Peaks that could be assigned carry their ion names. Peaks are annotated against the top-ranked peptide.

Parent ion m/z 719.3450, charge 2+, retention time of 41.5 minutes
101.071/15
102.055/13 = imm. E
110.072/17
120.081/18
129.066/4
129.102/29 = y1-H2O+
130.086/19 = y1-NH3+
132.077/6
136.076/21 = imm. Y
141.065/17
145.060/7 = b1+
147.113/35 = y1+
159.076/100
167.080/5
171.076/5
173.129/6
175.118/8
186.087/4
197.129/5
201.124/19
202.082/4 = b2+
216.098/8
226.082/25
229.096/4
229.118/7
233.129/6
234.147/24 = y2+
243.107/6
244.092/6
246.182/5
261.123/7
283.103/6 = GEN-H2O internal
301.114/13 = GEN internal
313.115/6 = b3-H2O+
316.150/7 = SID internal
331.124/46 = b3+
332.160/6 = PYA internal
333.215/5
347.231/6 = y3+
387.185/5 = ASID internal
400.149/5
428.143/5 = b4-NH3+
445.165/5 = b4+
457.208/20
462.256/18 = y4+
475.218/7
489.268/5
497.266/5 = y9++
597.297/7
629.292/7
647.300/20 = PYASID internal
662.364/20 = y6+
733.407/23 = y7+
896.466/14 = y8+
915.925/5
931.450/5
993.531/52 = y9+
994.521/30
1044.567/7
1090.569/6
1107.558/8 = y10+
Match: [Carbamidomethyl]-SGENPYASIDISK [leaning]; else SGE[Carbamidomethyl]NPYASIDISK [doubtful]
The site of the modification is ambiguous.
From protein: Angiotensin-converting enzyme 2 (ACE2, Q9BYF1) | Protein's organism: Homo sapiens | Neutral mass: 1436.675 Da

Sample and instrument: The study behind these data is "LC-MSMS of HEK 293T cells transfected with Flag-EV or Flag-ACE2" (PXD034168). The sample was obtained from Homo sapiens. Experimental condition: strain: HEK293T; material: cell lysate; genotype: Flag-ACE2 overexpression; treatment: bait: Flag-ACE2; extract: anti-FLAG M2 immunoprecipitation, whole gel lane. Protein cleavage by trypsin. Instrument = Q Exactive HF; fragmentation = HCD.